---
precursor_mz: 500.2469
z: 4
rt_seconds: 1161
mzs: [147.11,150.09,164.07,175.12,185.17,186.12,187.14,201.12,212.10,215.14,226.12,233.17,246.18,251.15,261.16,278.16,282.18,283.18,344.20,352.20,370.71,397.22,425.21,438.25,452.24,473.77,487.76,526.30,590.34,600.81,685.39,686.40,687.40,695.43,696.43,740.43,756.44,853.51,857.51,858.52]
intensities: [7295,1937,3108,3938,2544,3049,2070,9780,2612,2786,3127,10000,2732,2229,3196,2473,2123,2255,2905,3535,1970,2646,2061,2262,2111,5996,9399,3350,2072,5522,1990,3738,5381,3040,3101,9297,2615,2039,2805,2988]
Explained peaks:
m/z 147.11: y1+
m/z 278.16: y2+
m/z 370.71: b6++
m/z 452.24: b7++
m/z 487.76: b8++
m/z 600.81: b10++
Peptide: RLREQGYAPEM(+15.99)IEMMK
Match probability: 50%
Not ruled out: RLREQGYAPEMIEM(+15.99)MK (prob. 35%); none of these (prob. 15%)
Observed mass: 1996.958 Da

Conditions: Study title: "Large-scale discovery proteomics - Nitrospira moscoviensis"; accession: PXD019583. The sample derives from Nitrospira moscoviensis. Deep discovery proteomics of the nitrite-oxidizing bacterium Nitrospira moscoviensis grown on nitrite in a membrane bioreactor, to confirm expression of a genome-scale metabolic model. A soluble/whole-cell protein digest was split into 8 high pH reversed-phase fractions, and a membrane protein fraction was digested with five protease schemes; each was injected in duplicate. Sample conditions: strain: M-1; genome: NZ_CP011801.1; material: cells; medium: NOB mineral salts medium with nitrite; setting: membrane bioreactor, steady state; extract: membrane protein fraction (DDM solubilised). Cleavage enzyme: trypsin. Instrument | Q Exactive.